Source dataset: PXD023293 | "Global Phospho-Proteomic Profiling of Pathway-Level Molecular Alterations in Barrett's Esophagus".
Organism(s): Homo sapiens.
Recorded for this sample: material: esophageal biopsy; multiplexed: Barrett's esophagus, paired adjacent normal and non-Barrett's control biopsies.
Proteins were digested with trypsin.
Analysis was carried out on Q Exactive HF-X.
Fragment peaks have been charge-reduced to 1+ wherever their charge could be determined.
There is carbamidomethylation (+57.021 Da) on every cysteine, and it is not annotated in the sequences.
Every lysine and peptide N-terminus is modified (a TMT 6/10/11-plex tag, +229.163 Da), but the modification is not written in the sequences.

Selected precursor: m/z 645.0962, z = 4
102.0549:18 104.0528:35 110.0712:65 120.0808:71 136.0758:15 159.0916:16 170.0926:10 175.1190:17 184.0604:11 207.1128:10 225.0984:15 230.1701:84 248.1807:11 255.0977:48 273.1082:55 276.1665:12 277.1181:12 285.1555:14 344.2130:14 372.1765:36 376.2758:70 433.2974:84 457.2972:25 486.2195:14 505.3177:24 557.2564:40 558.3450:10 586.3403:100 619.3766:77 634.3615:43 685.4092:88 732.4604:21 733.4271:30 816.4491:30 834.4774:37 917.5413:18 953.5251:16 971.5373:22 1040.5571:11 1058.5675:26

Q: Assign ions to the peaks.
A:
376.2758  y1 +K
505.3177  y2 +E
634.3615  y3 +E
733.4271  y4 +V
834.4774  y5 +T
971.5373  y6 +H
1058.5675  y7 +S
344.2130  b1 +N
457.2972  b2 +I
586.3403  b3 +E
685.4092  b4 +V
816.4491  b5 +M
953.5251  y6-H2O
1040.5571  y7-H2O
558.3450  a3
225.0984  internal SH
277.1181  internal FE
102.0549  imm(E)
104.0528  imm(M)
110.0712  imm(H)
120.0808  imm(F)
230.1701  intact tag

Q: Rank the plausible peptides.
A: NIEVMNSFELLSHTVEEK
Match confidence: very strong, 99%

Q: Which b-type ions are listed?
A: b1, b2, b3, b4 and b5.

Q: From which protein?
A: COP9 signalosome complex subunit 6 (COPS6, Q7L5N1), residues 80 to 97.